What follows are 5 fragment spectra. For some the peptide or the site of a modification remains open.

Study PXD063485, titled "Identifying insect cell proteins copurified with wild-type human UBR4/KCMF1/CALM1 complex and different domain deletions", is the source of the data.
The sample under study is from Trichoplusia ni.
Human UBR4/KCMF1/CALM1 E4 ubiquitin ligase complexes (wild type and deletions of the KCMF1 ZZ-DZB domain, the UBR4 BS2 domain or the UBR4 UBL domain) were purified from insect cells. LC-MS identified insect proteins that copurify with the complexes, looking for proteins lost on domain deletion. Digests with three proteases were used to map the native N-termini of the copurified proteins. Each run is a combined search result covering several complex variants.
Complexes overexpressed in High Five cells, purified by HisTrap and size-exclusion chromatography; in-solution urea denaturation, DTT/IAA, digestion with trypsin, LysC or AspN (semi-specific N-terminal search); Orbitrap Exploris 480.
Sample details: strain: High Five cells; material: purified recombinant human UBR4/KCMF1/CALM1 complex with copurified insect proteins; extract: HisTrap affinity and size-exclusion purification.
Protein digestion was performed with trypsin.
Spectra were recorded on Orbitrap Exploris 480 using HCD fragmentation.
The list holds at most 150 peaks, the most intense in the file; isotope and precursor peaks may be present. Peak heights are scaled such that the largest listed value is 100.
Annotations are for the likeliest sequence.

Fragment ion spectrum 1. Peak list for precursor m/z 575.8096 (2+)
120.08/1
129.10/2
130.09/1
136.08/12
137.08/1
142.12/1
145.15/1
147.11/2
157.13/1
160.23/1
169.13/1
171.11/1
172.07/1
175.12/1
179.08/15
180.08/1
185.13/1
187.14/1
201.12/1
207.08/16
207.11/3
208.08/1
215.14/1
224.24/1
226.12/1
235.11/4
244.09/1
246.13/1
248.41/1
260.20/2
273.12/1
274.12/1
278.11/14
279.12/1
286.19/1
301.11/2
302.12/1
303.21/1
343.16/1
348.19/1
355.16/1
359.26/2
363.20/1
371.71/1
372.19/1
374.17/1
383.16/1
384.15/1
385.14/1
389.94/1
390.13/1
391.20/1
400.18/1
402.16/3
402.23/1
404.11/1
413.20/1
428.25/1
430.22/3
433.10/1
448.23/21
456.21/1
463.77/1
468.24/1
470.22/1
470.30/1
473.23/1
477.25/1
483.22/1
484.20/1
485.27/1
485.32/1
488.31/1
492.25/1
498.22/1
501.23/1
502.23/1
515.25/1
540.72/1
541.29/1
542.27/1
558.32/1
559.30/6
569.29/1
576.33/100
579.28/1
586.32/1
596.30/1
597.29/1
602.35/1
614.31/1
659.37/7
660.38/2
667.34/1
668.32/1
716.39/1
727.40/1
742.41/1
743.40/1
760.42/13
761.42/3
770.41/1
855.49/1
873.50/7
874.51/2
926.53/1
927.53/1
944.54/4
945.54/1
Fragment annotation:
mz,ion
147.11,y1+ +K
260.20,y2+ +L
359.26,y3+ +V
488.31,y4+ +E
602.35,y5+ +N
659.37,y6+ +G
760.42,y7+ +T
873.50,y8+ +L
944.54,y9+ +A
207.08,b1+ +(+43.01)-Y
278.11,b2+ +A
391.20,b3+ +L
492.25,b4+ +T
129.10,y1-H2O+
130.09,y1-NH3+
470.30,y4-H2O+
742.41,y7-H2O+
743.40,y7-NH3+
371.71,y7-H2O++
855.49,y8-H2O+
428.25,y8-H2O++
926.53,y9-H2O+
463.77,y9-H2O++
179.08,a1+
363.20,a3+
157.13,int(AL-CO)
172.07,int(GN)
185.13,int(AL)
187.14,int(LT-CO)
215.14,int(LT)
244.09,int(NE)
273.12,int(TGN)
301.11,int(GNE)
343.16,int(NEV)
400.18,int(GNEV)
402.16,int(TGNE)
136.08,Y immonium
137.08,Y immonium M+1
180.08,a1+ M+1
208.08,b1+ M+1
279.12,b2+ M+1
302.12,int(GNE) M+1
660.38,y6+ M+1
761.42,y7+ M+1
874.51,y8+ M+1
945.54,y9+ M+1
Ranking:
* (+43.01)-YALTGNEVLK (0.85)
* anything else (0.15)

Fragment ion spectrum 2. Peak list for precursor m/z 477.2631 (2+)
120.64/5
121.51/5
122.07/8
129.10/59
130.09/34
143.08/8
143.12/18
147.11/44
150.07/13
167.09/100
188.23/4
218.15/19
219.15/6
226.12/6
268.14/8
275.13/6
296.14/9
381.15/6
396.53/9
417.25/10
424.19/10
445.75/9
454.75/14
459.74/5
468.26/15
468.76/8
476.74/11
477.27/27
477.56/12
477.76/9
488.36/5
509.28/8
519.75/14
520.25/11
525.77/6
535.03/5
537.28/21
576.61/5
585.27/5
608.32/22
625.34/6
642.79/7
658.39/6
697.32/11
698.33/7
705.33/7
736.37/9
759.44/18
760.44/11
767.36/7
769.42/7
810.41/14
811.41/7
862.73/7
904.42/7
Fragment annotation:
mz,ion
147.11,y1+ +K
218.15,y2+ +A
417.25,y4+ +AQ
658.39,y6+ +QI
759.44,y7+ +T
296.14,b2+ +(+57.02)-HT
424.19,b3+ +Q
537.28,b4+ +I
608.32,b5+ +A
736.37,b6+ +Q
129.10,y1-H2O+
130.09,y1-NH3+
167.09,a1+
268.14,a2+
509.28,a4+
468.26,parent-H2O++
219.15,y2+ M+1
468.76,parent-H2O++ M+1
760.44,y7+ M+1
Ranking:
* (+57.02)-HTQIAQAK (0.50)
* H(+57.02)TQIAQAK (0.40)

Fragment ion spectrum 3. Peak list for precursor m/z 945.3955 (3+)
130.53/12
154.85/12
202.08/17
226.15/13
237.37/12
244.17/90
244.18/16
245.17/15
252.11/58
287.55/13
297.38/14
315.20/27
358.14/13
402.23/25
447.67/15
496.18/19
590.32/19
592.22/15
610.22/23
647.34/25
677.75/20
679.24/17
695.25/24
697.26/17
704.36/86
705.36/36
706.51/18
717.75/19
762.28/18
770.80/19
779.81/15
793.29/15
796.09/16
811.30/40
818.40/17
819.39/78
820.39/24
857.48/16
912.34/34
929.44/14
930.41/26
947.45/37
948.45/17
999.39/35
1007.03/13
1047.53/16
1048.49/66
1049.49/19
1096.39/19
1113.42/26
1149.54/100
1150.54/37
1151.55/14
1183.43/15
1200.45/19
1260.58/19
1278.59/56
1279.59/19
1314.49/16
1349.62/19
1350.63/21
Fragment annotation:
mz,ion
244.17,y2+ +PK
315.20,y3+ +A
402.23,y4+ +S
590.32,y6+ +ST
647.34,y7+ +G
704.36,y8+ +G
819.39,y9+ +N(+0.98)
947.45,y10+ +Q
1048.49,y11+ +T
1149.54,y12+ +T
1278.59,y13+ +E
1349.62,y14+ +A
252.11,b2+ +NH
496.18,b4+ +ED
610.22,b5+ +N
697.26,b6+ +S
811.30,b7+ +N
912.34,b8+ +T
999.39,b9+ +S
1113.42,b10+ +N
1200.45,b11+ +S
1314.49,b12+ +N
226.15,y2-H2O+
929.44,y10-H2O+
930.41,y10-NH3+
1260.58,y13-H2O+
679.24,b6-H2O+
793.29,b7-H2O+
447.67,b8-H2O++
1096.39,b10-NH3+
1183.43,b11-NH3+
592.22,b11-NH3++
677.75,b13-NH3++
202.08,int(NS)
358.14,int(QN(+0.98)GG)
245.17,y2+ M+1
705.36,y8+ M+1
820.39,y9+ M+1
948.45,y10+ M+1
1049.49,y11+ M+1
1150.54,y12+ M+1
1279.59,y13+ M+1
1350.63,y14+ M+1
Ranking:
* NHEDNSNTSNSNGNAETTQN(+0.98)GGSTSAPK (0.98)

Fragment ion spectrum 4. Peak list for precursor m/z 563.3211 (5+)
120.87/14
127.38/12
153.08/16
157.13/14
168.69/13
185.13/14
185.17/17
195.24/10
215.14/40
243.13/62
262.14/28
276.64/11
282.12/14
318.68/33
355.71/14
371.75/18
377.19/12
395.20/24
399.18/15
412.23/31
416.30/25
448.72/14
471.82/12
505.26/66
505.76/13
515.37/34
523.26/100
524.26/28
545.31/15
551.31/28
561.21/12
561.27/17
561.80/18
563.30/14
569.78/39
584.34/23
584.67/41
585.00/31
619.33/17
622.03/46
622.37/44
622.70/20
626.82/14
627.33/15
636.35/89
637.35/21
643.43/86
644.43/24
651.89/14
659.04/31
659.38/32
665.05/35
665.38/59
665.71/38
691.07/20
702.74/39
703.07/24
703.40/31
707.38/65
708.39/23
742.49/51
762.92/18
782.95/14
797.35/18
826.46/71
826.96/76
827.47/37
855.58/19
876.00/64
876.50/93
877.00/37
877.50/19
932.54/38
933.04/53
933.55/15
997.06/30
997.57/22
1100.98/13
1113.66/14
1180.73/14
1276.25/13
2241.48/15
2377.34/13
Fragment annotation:
mz,ion
416.30,y3+ +LRK
515.37,y4+ +V
643.43,y5+ +Q
742.49,y6+ +V
371.75,y6++
855.58,y7+ +L
1113.66,y9+ +EE
782.95,y13++
826.46,y14++ +S
551.31,y14+++
876.00,y15++ +V
584.34,y15+++
932.54,y16++ +L
622.03,y16+++
997.06,y17++ +E
665.05,y17+++
702.74,y18+++ +L
282.12,b2+ +(+43.01)-HT
395.20,b3+ +L
523.26,b4+ +Q
262.14,b4++
636.35,b5+ +L
318.68,b5++
707.38,b6+ +A
377.19,b3-H2O+
505.26,b4-H2O+
619.33,b5-NH3+
153.08,a1+
157.13,int(LA-CO)
185.13,int(LA)
215.14,int(TL)
243.13,int(LE)
584.67,y15+++ M+1
585.00,y15+++ M+2
622.37,y16+++ M+1
622.70,y16+++ M+2
637.35,b5+ M+1
644.43,y5+ M+1
665.38,y17+++ M+1
665.71,y17+++ M+2
703.07,y18+++ M+1
703.40,y18+++ M+2
708.39,b6+ M+1
826.96,y14++ M+1
827.47,y14++ M+2
876.50,y15++ M+1
877.00,y15++ M+2
877.50,y15++ M+3
933.04,y16++ M+1
933.55,y16++ M+2
997.57,y17++ M+1
Ranking:
* (+43.01)-HTLQLALELVSSRHAEELVQVLRK (0.90)

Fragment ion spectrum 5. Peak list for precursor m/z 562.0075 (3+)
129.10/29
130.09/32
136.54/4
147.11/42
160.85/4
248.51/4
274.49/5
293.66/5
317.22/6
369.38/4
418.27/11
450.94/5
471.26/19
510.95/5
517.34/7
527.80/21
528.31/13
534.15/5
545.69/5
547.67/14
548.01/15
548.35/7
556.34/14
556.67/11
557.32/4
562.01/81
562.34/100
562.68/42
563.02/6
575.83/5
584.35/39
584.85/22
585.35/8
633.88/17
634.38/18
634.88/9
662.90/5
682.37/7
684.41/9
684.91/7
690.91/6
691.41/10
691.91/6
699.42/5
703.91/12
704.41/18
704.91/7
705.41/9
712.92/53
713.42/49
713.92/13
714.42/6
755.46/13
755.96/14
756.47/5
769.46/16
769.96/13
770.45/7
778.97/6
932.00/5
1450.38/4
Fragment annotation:
mz,ion
147.11,y1+ +K
317.22,y3+ +GL
418.27,y4+ +T
517.34,y5+ +V
293.66,b4++
471.26,b7++ +ILE
527.80,b8++ +L
584.35,b9++ +L
633.88,b10++ +V
684.41,b11++ +T
712.92,b12++ +G
769.46,b13++ +L
129.10,y1-H2O+
130.09,y1-NH3+
575.83,b9-NH3++
703.91,b12-H2O++
704.41,b12-NH3++
556.34,parent-NH3+++
562.01,parent+++
528.31,b8++ M+1
556.67,parent-NH3+++ M+1
562.34,parent+++ M+1
562.68,parent+++ M+2
563.02,parent+++ M+3
584.85,b9++ M+1
585.35,b9++ M+2
634.38,b10++ M+1
634.88,b10++ M+2
684.91,b11++ M+1
704.91,b12-NH3++ M+1
705.41,b12-NH3++ M+2
713.42,b12++ M+1
713.92,b12++ M+2
714.42,b12++ M+3
769.96,b13++ M+1
Ranking:
* (+43.01)-TRREILELLVTGLK (0.50)
* anything else (0.50)